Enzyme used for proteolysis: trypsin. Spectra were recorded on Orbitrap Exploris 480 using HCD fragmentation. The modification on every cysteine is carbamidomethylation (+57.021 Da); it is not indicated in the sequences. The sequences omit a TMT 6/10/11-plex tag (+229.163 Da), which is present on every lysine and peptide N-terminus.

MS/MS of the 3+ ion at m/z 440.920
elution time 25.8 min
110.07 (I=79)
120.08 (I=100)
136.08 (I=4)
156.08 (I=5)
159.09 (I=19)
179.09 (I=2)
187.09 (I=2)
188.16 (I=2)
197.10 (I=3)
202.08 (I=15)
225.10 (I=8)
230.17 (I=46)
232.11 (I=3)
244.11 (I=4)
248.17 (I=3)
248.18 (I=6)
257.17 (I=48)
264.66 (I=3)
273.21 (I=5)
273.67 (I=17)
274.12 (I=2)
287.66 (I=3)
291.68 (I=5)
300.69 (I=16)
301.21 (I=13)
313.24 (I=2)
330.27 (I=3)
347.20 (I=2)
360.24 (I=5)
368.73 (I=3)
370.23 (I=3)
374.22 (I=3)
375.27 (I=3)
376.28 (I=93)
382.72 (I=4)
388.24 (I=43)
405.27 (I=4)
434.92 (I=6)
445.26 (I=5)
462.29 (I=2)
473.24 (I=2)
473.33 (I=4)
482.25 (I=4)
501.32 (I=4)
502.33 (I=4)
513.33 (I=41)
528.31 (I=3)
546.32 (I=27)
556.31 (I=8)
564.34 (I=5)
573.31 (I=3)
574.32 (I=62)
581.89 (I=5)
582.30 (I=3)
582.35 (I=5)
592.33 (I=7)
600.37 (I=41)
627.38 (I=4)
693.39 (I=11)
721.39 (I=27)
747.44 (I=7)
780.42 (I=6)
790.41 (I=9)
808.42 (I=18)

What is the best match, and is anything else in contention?
#1 ASWFSHK, 99%

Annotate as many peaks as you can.
120.08 imm(F), 376.28 y1, 110.07 imm(H), 574.32 b3, 257.17 y2(2+), 230.17 whole tag, 388.24 b2, 513.33 y2, 600.37 y3, 721.39 b4, 546.32 a3, 159.09 imm(W), 808.42 b5, 300.69 y3(2+), 301.21 b1, 693.39 a4, 790.41 b5-18, 556.31 b3-18, 225.10 internal SH, 747.44 y4, 434.92 p-18(3+), 780.42 a5, 582.35 y3-18, 360.24 a2, 291.68 y3-18(2+), 273.21 a1, 197.10 internal SH-28, 370.23 b2-18, 374.22 y4(2+), 274.12 internal SW, 473.24 b6(2+)

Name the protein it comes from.
Glycoside hydrolase family 92 protein (EU348_17800, A0A411DRB9, Chryseobacterium indologenes), residues 113 to 119 (not unique: other genes encoding it, 2).